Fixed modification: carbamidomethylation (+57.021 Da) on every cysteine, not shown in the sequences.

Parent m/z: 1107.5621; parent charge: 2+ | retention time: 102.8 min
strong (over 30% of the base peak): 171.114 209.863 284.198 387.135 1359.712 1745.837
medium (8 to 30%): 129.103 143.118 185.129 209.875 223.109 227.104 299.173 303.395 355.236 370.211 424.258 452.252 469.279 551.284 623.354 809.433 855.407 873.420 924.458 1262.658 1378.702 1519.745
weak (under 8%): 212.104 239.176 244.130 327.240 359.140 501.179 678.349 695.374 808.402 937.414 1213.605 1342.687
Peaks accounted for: 129.10 is y1-H2O, 143.12 is a2, 171.11 is b2, 185.13 is internal-LA, 212.10 is internal-NP, 227.10 is internal-PE, 284.20 is b3, 299.17 is internal-LAN, 327.24 is a4, 355.24 is b4, 387.14 is internal-PEC, 452.25 is b5-NH3, 469.28 is b5, 501.18 is internal-NPEC, 551.28 is internal-PPQID, 623.35 is y5, 678.35 is b7-NH3, 695.37 is b7, 809.43 is y6, 855.41 is b8, 873.42 is y14^2, 924.46 is y7, 1262.66 is y10, 1342.69 is y11-NH3, 1359.71 is y11, 1519.75 is y12, 1745.84 is y14
Candidate peptides:
- AVLANPECPPQIDWANYKK [near certain, 99%]
Mods: only the fixed ones; Molecular formula: C100H152N26O29S; Theoretical neutral mass: 2213.0939 Da; Protein: ATP synthase subunit d, mitochondrial (ATPsynD, Q24251); Location: 41-59

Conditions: This sample is of Drosophila melanogaster origin. Proteolysis was carried out with trypsin. For these spectra the fragmentation method was HCD.